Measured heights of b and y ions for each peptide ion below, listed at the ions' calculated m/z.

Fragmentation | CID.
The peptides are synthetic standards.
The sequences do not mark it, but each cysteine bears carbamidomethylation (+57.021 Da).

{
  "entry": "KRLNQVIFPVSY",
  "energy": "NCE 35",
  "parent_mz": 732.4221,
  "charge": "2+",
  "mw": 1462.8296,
  "peak_list": [[269.113, 60, "y2"], [465.234, 519, "y4"], [500.309, 40, "b8(2+)"], [512.330, 30, "b4"], [548.835, 80, "b9(2+)"], [598.369, 569, "b10(2+)"], [612.303, 460, "y5"], [640.389, 50, "b5"], [641.885, 460, "b11(2+)"], [739.457, 60, "b6"], [824.455, 30, "y7"], [852.541, 649, "b7"], [999.610, 999, "b8"], [1195.731, 50, "b10"], [1335.742, 20, "y11"]]
}

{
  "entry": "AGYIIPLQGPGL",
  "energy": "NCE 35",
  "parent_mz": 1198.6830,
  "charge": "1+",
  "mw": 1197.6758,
  "peak_list": [[471.256, 60, "y5"], [518.297, 20, "b5"], [615.350, 10, "b6"], [681.393, 999, "y7"], [728.434, 40, "b7"], [794.477, 130, "y8"], [856.493, 290, "b8"], [907.561, 90, "y9"], [913.514, 240, "b9"], [1067.588, 70, "b11"], [1070.625, 20, "y10"]]
}

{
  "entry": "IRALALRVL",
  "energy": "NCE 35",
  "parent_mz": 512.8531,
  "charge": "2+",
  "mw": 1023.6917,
  "peak_list": [[231.170, 20, "y2"], [270.192, 80, "b2"], [341.230, 30, "b3"], [387.271, 20, "y3"], [397.772, 519, "b7(2+)"], [454.314, 40, "b4"], [456.311, 999, "y8(2+)"], [500.355, 40, "y4"], [525.351, 90, "b5"], [571.393, 110, "y5"], [638.435, 100, "b6"], [684.477, 90, "y6"], [755.514, 370, "y7"]]
}

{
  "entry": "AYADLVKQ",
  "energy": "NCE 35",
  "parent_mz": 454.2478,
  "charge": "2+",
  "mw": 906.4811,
  "peak_list": [[147.076, 170, "y1"], [235.108, 440, "b2"], [275.171, 290, "y2"], [306.145, 170, "b3"], [337.198, 20, "y6(2+)"], [374.240, 220, "y3"], [381.213, 10, "b7(2+)"], [418.729, 80, "y7(2+)"], [421.172, 80, "b4"], [487.324, 120, "y4"], [534.256, 160, "b5"], [602.351, 330, "y5"], [633.324, 509, "b6"], [673.388, 999, "y6"], [761.419, 270, "b7"], [836.451, 20, "y7"]]
}

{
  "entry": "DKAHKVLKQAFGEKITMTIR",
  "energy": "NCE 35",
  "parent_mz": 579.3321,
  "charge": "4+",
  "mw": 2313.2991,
  "peak_list": [[175.119, 62, "y1"], [226.616, 140, "b4(2+)"], [227.134, 47, "b6(3+)"], [244.129, 78, "b2"], [260.649, 16, "y4(2+)"], [288.203, 62, "y2"], [307.527, 16, "b8(3+)"], [311.173, 31, "y5(2+)"], [315.166, 47, "b3"], [331.192, 31, "y8(3+)"], [340.198, 31, "b6(2+)"], [350.199, 16, "y9(3+)"], [367.715, 62, "y6(2+)"], [373.893, 16, "b10(3+)"], [389.251, 125, "y3"], [396.740, 78, "b7(2+)"], [422.901, 47, "y11(3+)"], [431.763, 94, "y7(2+)"], [441.923, 62, "b12(3+)"], [452.225, 172, "b4"], [460.787, 250, "b8(2+)"], [465.587, 78, "y12(3+)"], [484.937, 62, "b13(3+)"], [496.284, 78, "y8(2+)"], [508.285, 234, "y13(3+)"], [520.291, 359, "y4"], [524.795, 140, "y9(2+)"], [524.817, 219, "b9(2+)"], [527.635, 219, "b14(3+)"], [560.335, 578, "b10(2+)"], [565.330, 624, "b15(3+)"], [598.329, 297, "y10(2+)"], [621.339, 999, "y5"], [633.870, 343, "b11(2+)"], [642.693, 187, "b17(3+)"], [662.380, 297, "b12(2+)"], [667.387, 343, "y17(3+)"], [676.375, 140, "b18(3+)"], [679.389, 234, "b6"], [691.066, 609, "y18(3+)"], [697.877, 421, "y12(2+)"], [726.902, 500, "b13(2+)"], [733.765, 172, "y19(3+)"], [734.423, 421, "y6"], [761.924, 172, "y13(2+)"], [790.949, 562, "b14(2+)"], [792.473, 250, "b7"], [818.466, 187, "y14(2+)"], [847.491, 47, "b15(2+)"], [862.518, 47, "y7"], [868.000, 125, "y15(2+)"], [898.015, 31, "b16(2+)"], [920.568, 62, "b8"], [932.048, 78, "y16(2+)"], [991.560, 16, "y8"], [1048.582, 31, "y9"], [1100.143, 16, "y19(2+)"]]
}

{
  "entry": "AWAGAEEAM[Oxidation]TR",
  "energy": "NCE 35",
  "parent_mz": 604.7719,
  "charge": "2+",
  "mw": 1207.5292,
  "peak_list": [[258.124, 390, "b2"], [276.167, 90, "y2"], [329.161, 190, "b3"], [386.182, 90, "b4"], [412.184, 50, "y7(2+)"], [423.202, 150, "y3"], [440.695, 10, "y8(2+)"], [457.219, 250, "b5"], [476.214, 320, "y9(2+)"], [494.239, 240, "y4"], [569.253, 110, "y10(2+)"], [586.262, 230, "b6"], [623.282, 320, "y5"], [715.305, 150, "b7"], [752.324, 539, "y6"], [786.342, 100, "b8"], [823.361, 140, "y7"], [880.383, 749, "y8"], [933.377, 130, "b9"], [951.420, 999, "y9"], [1034.425, 40, "b10"]]
}

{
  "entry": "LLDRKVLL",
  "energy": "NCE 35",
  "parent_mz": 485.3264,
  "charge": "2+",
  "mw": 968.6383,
  "peak_list": [[227.175, 190, "b2"], [245.186, 270, "y2"], [313.703, 10, "b5(2+)"], [314.729, 120, "y5(2+)"], [342.202, 110, "b3"], [363.237, 260, "b6(2+)"], [372.242, 110, "y6(2+)"], [419.779, 999, "b7(2+)"], [428.784, 739, "y7(2+)"], [472.349, 20, "y4"], [498.303, 40, "b4"], [626.398, 210, "b5"], [628.450, 210, "y5"], [725.467, 679, "b6"], [743.477, 270, "y6"], [838.551, 110, "b7"], [856.561, 60, "y7"]]
}

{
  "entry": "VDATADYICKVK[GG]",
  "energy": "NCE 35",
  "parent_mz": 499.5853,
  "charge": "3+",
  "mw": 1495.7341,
  "peak_list": [[215.103, 240, "b2"], [244.663, 10, "y3(2+)"], [261.156, 200, "y1"], [286.140, 60, "b3"], [324.679, 180, "y4(2+)"], [360.224, 90, "y2"], [381.221, 170, "y5(2+)"], [387.187, 40, "b4"], [458.225, 50, "b5"], [462.752, 200, "y6(2+)"], [488.319, 729, "y3"], [520.266, 80, "y7(2+)"], [555.784, 370, "y8(2+)"], [569.266, 80, "b10(2+)"], [573.251, 160, "b6"], [606.308, 290, "y9(2+)"], [618.800, 90, "b11(2+)"], [641.827, 999, "y10(2+)"], [648.350, 779, "y4"], [699.340, 460, "y11(2+)"], [736.315, 370, "b7"], [761.434, 80, "y5"], [849.399, 30, "b8"], [924.497, 20, "y6"], [1009.430, 10, "b9"], [1137.525, 30, "b10"]]
}

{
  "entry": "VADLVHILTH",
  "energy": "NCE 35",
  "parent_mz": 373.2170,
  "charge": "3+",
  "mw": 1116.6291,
  "peak_list": [[156.077, 20, "y1"], [171.113, 140, "b2"], [242.150, 10, "y4(2+)"], [286.140, 20, "b3"], [310.679, 30, "y5(2+)"], [318.179, 30, "b6(2+)"], [360.214, 40, "y6(2+)"], [416.756, 90, "y7(2+)"], [474.269, 999, "y8(2+)"], [483.293, 20, "y4"], [509.788, 689, "y9(2+)"], [620.352, 20, "y5"]]
}

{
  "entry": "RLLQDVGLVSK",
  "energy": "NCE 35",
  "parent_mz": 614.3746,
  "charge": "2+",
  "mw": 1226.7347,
  "peak_list": [[234.145, 310, "y2"], [270.192, 30, "b2"], [333.213, 160, "y3"], [383.277, 40, "b3"], [391.730, 50, "b7(2+)"], [446.297, 30, "y4"], [448.272, 70, "b8(2+)"], [497.806, 20, "b9(2+)"], [503.319, 130, "y5"], [511.335, 80, "b4"], [541.322, 60, "b10(2+)"], [602.387, 689, "y6"], [626.362, 999, "b5"], [717.414, 50, "y7"], [725.430, 160, "b6"], [782.452, 340, "b7"], [845.473, 20, "y8"], [895.536, 669, "b8"], [958.557, 20, "y9"], [994.604, 839, "b9"], [1071.641, 30, "y10"], [1081.636, 220, "b10"]]
}

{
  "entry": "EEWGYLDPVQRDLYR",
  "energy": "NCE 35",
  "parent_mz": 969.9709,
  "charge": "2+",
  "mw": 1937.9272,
  "peak_list": [[451.266, 150, "y3"], [502.193, 20, "b4"], [523.791, 999, "y8(2+)"], [566.293, 20, "y4"], [581.304, 10, "y9(2+)"], [637.846, 10, "y10(2+)"], [665.257, 30, "b5"], [719.378, 10, "y11(2+)"], [747.889, 20, "y12(2+)"], [778.341, 20, "b6"], [840.928, 360, "y13(2+)"], [850.453, 10, "y6"], [893.368, 120, "b7"], [905.450, 130, "y14(2+)"], [949.521, 20, "y7"], [1046.574, 649, "y8"], [1373.648, 10, "b11"], [1488.675, 120, "b12"], [1764.823, 30, "b14"]]
}

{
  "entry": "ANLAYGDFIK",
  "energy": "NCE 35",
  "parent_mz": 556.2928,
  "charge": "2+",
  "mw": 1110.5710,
  "peak_list": [[186.087, 190, "b2"], [260.197, 10, "y2"], [299.171, 350, "b3"], [370.208, 270, "b4"], [407.265, 40, "y3"], [463.753, 60, "y8(2+)"], [520.774, 40, "y9(2+)"], [522.292, 40, "y4"], [533.272, 220, "b5"], [579.314, 460, "y5"], [590.293, 20, "b6"], [705.320, 20, "b7"], [742.377, 999, "y6"], [813.414, 749, "y7"], [852.389, 20, "b8"], [926.498, 330, "y8"], [965.473, 90, "b9"]]
}